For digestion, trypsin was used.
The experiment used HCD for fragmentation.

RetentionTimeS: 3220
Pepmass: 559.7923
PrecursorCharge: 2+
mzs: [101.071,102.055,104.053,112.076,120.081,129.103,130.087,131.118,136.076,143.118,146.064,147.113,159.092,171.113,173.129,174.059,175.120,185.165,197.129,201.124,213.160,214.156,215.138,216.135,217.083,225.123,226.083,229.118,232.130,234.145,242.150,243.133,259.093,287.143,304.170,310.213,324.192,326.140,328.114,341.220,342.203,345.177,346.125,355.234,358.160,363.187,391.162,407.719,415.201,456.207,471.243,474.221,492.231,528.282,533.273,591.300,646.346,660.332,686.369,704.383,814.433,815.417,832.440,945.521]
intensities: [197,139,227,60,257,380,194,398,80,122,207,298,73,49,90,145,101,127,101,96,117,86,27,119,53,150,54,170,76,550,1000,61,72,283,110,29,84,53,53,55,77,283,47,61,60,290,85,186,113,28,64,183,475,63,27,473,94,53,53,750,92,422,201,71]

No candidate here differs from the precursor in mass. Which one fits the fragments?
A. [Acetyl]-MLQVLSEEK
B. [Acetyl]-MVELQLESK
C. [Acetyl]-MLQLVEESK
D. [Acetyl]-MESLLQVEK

Candidate C, [Acetyl]-MLQLVEESK. The matched b and y ions number 8 for A, 5 for B, 12 for C and 3 for D.

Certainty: firm
Fragment matches:
- y1, 147.113
- y2, 234.145
- y3, 363.187
- y4, 492.231
- y5, 591.300
- y6, 704.383
- y7, 832.440
- y8, 945.521
- b1, 174.059
- b2, 287.143
- b3, 415.201
- b4, 528.282
- y1-H2O, 129.103
- y1-NH3, 130.087
- y2-H2O, 216.135
- y3-H2O, 345.177
- y4-H2O, 474.221
- y6-H2O, 686.369
- y7-H2O, 814.433
- y7-NH3, 815.417
- y7-H2O 2+, 407.719
- a1, 146.064
- internal LV-CO, 185.165
- internal VE-CO, 201.124
- internal LV, 213.160
- internal LQ-CO, 214.156
- internal ES, 217.083
- internal VE, 229.118
- internal LQ, 242.150
- internal EE, 259.093
- internal LVE-H2O, 324.192
- internal EES-H2O, 328.114
- internal QLV, 341.220
- internal LVE, 342.203
- internal EES, 346.125
- internal LQL, 355.234
- internal VEE, 358.160
- internal LVEE, 471.243
- imm(Q), 101.071
- imm(E), 102.055
- imm(M), 104.053